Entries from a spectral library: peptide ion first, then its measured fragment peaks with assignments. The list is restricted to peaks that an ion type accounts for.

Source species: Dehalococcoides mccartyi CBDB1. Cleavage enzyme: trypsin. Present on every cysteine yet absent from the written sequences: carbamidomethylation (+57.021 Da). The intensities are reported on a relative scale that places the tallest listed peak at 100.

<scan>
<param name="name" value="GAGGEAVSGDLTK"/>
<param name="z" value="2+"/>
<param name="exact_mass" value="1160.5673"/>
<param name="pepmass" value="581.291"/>
<Mz>129.066 129.102 186.088 201.088 215.114 243.109 244.093 248.160 315.130 344.158 354.141 361.245 372.151 415.191 425.178 443.189 514.265 524.243 533.294 542.256 572.285 620.326 719.395 790.430 919.474 976.495 1033.522</Mz>
<rel>6 8 6 5 5 13 14 8 16 5 7 5 8 6 8 13 8 5 16 9 17 100 66 80 20 12 26</rel>
<label>"b2" "y1-H2O" "b3" "int EA" "a4" "b4" "int GGE" "y2" "int AGGE" "a5" "b5-H2O" "y3" "b5" "a6" "b6-H2O" "b6" "a7" "b7-H2O" "y5" "b7" "precursor-H2O²⁺" "y6" "y7" "y8" "y9" "y10" "y11"</label>
</scan>
How sure: 0.99